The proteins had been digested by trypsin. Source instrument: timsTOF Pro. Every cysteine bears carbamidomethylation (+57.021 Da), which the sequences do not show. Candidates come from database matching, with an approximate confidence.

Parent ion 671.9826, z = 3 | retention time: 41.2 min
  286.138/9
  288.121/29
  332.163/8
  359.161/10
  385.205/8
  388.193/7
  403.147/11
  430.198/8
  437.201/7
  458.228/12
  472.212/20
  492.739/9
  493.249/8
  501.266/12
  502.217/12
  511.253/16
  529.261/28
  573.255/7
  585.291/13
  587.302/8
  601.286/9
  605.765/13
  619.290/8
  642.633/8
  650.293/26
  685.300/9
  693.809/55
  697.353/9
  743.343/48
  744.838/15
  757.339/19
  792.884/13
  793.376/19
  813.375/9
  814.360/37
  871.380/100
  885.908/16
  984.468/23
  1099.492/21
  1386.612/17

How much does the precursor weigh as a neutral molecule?
2012.926 Da, the result of (m/z minus 1.00728) times 3.

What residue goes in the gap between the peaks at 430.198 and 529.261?
gap=99.063; residue=valine (V); residue mass=99.068

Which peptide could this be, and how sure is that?
1. AATGEVVSAEDLGGGDLHCR, high, 99%

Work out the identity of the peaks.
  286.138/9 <int(GEV)>
  288.121/29 <int(TGE)>
  332.163/8 <?>
  359.161/10 <?>
  385.205/8 <?>
  388.193/7 <?>
  403.147/11 <int(SAED)>
  430.198/8 <b5>
  437.201/7 <?>
  458.228/12 <?>
  472.212/20 <y3>
  492.739/9 <y9²⁺>
  493.249/8 <?>
  501.266/12 <a6>
  502.217/12 <?>
  511.253/16 <b6-H2O>
  529.261/28 <b6>
  573.255/7 <?>
  585.291/13 <y4>
  587.302/8 <?>
  601.286/9 <?>
  605.765/13 <y11-H2O²⁺>
  619.290/8 <?>
  642.633/8 <?>
  650.293/26 <y12²⁺>
  685.300/9 <y13-NH3²⁺>
  693.809/55 <y13²⁺>
  697.353/9 <b8-H2O>
  743.343/48 <y14²⁺>
  744.838/15 <?>
  757.339/19 <y6>
  792.884/13 <y15²⁺>
  793.376/19 <?>
  813.375/9 <?>
  814.360/37 <y7>
  871.380/100 <y8>
  885.908/16 <y17²⁺>
  984.468/23 <y9>
  1099.492/21 <y10>
  1386.612/17 <y13>

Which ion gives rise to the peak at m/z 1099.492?
m/z 1099.492 corresponds to y10, i.e. the last 10 residues (DLGGGDLHCR), charge 1+.

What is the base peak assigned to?
The ion y8 gives the peak at m/z 871.380; it corresponds to the last 8 residues (GGGDLHCR), charge 1+.

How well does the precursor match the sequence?
Compared with the calculated m/z (671.9813), the error amounts to +1.9 ppm.